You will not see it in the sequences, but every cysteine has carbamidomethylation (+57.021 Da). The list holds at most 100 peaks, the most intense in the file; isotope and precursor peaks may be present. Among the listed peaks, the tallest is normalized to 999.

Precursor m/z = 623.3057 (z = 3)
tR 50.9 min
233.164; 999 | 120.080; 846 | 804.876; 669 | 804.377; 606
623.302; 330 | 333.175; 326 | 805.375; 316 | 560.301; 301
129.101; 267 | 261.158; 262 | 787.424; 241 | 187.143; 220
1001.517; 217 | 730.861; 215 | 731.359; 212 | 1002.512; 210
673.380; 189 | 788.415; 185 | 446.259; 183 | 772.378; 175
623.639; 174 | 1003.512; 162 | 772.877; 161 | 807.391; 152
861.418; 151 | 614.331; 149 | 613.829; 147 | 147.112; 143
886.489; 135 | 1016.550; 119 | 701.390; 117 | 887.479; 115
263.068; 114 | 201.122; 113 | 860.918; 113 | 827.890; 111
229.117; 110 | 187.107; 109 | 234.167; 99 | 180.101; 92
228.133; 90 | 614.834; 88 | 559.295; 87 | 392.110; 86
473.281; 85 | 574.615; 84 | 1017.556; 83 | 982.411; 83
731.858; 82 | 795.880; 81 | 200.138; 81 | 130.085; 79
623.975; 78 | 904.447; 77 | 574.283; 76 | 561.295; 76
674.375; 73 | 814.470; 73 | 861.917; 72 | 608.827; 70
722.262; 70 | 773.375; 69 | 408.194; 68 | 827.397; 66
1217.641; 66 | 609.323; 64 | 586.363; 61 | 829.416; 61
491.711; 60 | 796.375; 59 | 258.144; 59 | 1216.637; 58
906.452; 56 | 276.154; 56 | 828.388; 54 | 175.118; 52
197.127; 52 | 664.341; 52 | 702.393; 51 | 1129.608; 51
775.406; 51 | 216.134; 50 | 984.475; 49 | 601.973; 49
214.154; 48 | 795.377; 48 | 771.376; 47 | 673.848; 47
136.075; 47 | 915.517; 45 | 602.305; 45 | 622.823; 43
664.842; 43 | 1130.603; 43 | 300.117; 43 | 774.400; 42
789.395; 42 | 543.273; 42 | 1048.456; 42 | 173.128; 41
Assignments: 120.08 (imm(F)), 129.10 (y1-H2O+), 130.09 (y1-NH3+), 147.11 (y1+), 200.14 (internal NI-CO), 216.13 (internal SK), 228.13 (internal NI), 233.16 (a2+), 234.17 (a2+ iso1), 258.14 (y2-H2O+), 261.16 (b2+), 263.07 (internal M(ox)D), 276.15 (y2+), 333.18 (y3+), 392.11 (internal M(ox)DE), 408.19 (b3+), 446.26 (y4+), 491.71 (b8++), 543.27 (y5-NH3+), 560.30 (y5+), 574.28 (y15+++), 574.62 (y15+++ iso1), 601.97 (precursor-CH4SO+++), 602.31 (precursor-CH4SO+++ iso1), 608.83 (y11++), 609.32 (y11++ iso1), 623.30 (precursor+++), 623.64 (precursor+++ iso1), 623.98 (precursor+++ iso2), 664.34 (y12-H2O++), 664.84 (y12-H2O++ iso1), 673.38 (y6+), 730.86 (y13++), 731.36 (y13++ iso1), 731.86 (y13++ iso2), 772.38 (y14-CH4SO++), 772.88 (y14-CH4SO++ iso1), 773.38 (y14-CH4SO++ iso2), 787.42 (y7+), 795.38 (y14-H2O++), 795.88 (y14-H2O++ iso1), 804.38 (y14++), 804.88 (y14++ iso1), 805.38 (y14++ iso2), 860.92 (y15++), 861.42 (y15++ iso1), 861.92 (y15++ iso2), 886.49 (y8+), 982.41 (b8+), 1001.52 (y9+), 1002.51 (y9+ iso1), 1003.51 (y9+ iso2), 1129.61 (y10+), 1130.60 (y10+ iso1), 1216.64 (y11+), 1217.64 (y11+ iso1)
Possible sequences:
* FLM(ox)DESKDVNINIGEK [99%]
Formula: C80H130N20O29S | Calculated mass: 1866.9033 Da | Backbone bonds with an ion: 14 of 15 | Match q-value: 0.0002 | Protein match: S-layer protein (slp, Q6M088) | Protein's organism: Methanococcus maripaludis

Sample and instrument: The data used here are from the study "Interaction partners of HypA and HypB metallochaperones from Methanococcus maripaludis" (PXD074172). Organism(s): Methanococcus maripaludis. Experimental condition: material: Strep-Tactin affinity-purified protein complexes. Protease used: trypsin. The spectra were recorded on Orbitrap Fusion Lumos.